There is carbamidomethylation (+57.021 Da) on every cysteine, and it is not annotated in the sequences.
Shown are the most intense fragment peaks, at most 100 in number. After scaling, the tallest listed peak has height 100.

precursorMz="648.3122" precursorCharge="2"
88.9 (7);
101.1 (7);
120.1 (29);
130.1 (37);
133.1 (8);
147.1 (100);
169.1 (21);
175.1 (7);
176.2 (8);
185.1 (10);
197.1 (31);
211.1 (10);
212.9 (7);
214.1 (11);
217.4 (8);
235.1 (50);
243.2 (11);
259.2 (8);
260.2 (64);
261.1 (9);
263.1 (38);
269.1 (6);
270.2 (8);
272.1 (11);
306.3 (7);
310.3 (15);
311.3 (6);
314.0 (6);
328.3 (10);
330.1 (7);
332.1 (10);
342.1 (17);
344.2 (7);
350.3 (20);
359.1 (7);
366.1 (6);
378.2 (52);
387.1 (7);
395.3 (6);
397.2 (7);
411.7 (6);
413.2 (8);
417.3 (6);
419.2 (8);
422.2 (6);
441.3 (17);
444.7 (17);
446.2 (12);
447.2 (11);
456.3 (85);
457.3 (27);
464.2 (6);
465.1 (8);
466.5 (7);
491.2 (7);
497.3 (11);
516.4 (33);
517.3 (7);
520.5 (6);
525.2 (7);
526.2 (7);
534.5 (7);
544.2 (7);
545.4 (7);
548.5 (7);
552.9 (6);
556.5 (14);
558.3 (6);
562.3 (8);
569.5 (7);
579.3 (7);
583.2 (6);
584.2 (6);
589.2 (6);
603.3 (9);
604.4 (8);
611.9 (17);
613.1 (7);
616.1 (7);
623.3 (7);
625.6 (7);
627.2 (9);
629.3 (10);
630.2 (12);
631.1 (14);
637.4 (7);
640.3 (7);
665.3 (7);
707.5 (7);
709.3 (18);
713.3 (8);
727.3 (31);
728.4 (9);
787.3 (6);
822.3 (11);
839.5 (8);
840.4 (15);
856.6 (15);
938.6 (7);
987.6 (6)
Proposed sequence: DFDFSDIPVLQ
Conf.: almost certain, 99%
Modified residues: none
Elemental formula: C60H86N12O20
Error: +1.3 ppm
Share of listed intensity explained: 45%
Bond coverage: 7 of 10
Precursor neutral mass: 1294.610 Da
Order taken from the database: D1-F2, S5-D6, P8-V9
Annotation: {"147.1": "y1", "456.3": "y4", "260.2": "y2", "378.2": "b3", "235.1": "a2", "263.1": "b2", "130.1": "y1-17", "727.3": "b6", "120.1": "F immonium", "457.3": "y4 13C", "350.3": "a3", "709.3": "b6-18", "840.4": "b7", "243.2": "y2-17", "822.3": "b7-18", "497.3": "a4", "728.4": "b6 13C", "525.2": "b4"}

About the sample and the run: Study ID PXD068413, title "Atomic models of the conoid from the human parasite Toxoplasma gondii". Species: Toxoplasma gondii. Isolated conoid preparation run on 12% Bis-Tris SDS-PAGE, lanes cut into three sections and pooled, in-gel trypsin digestion; 2 h gradient on C18 CSH nanocolumn, Orbitrap Eclipse OT-IT-HCD. Enzyme used for proteolysis: trypsin. For these measurements the instrument was Orbitrap Eclipse. Fragment masses are of low resolution, good to about 0.5 m/z.